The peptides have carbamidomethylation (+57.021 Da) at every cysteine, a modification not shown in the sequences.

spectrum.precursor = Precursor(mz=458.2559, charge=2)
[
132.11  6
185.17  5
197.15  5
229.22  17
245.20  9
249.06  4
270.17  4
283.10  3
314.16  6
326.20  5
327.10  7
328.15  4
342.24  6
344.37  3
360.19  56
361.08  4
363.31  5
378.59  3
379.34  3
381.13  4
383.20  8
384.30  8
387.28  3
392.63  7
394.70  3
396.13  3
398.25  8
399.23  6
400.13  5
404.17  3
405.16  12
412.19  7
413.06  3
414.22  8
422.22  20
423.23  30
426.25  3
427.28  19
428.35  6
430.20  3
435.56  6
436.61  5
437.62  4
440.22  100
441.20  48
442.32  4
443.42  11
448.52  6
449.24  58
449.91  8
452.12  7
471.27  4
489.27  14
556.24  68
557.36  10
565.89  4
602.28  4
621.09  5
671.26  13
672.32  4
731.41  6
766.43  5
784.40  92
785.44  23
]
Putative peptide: AIELEDLL
Probability: 99%
Lower-ranked matches: none
PTMs: none
Molecular formula: C41H70N8O15
Error: +1.3 ppm
Backbone bonds with an ion: 6 of 7
Protein: Biglycan (BGN, P21810)
Species: Homo sapiens
Measured neutral mass: 914.497 Da
Specificity: one end was not made by the enzyme
Ions assigned:
[
132.11  6 (y1)
185.17  5 (b2)
197.15  5 (?)
229.22  17 (?)
245.20  9 (y2)
249.06  4 (?)
270.17  4 (?)
283.10  3 (?)
314.16  6 (b3)
326.20  5 (?)
327.10  7 (?)
328.15  4 (?)
342.24  6 (y3-H2O)
344.37  3 (?)
360.19  56 (y3)
361.08  4 (y3 isotope)
363.31  5 (?)
378.59  3 (?)
379.34  3 (?)
381.13  4 (?)
383.20  8 (?)
384.30  8 (?)
387.28  3 (?)
392.63  7 (?)
394.70  3 (?)
396.13  3 (?)
398.25  8 (?)
399.23  6 (?)
400.13  5 (?)
404.17  3 (?)
405.16  12 (?)
412.19  7 (?)
413.06  3 (?)
414.22  8 (?)
422.22  20 (?)
423.23  30 (?)
426.25  3 (?)
427.28  19 (b4)
428.35  6 (b4 isotope)
430.20  3 (?)
435.56  6 (?)
436.61  5 (?)
437.62  4 (?)
440.22  100 (?)
441.20  48 (?)
442.32  4 (?)
443.42  11 (?)
448.52  6 (?)
449.24  58 (parent-H2O++)
449.91  8 (?)
452.12  7 (?)
471.27  4 (y4-H2O)
489.27  14 (y4)
556.24  68 (b5)
557.36  10 (b5 isotope)
565.89  4 (?)
602.28  4 (y5)
621.09  5 (?)
671.26  13 (b6)
672.32  4 (b6 isotope)
731.41  6 (y6)
766.43  5 (b7-H2O)
784.40  92 (b7)
785.44  23 (b7 isotope)
]

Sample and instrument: Sampled organism(s): Homo sapiens. Experimental condition: method: Orbitrap Fusion Lumos, chymotrypsin digest, CID. Proteolysis: chymotrypsin. Ions fragmented via CID. Fragment m/z values are accurate only to about 0.5.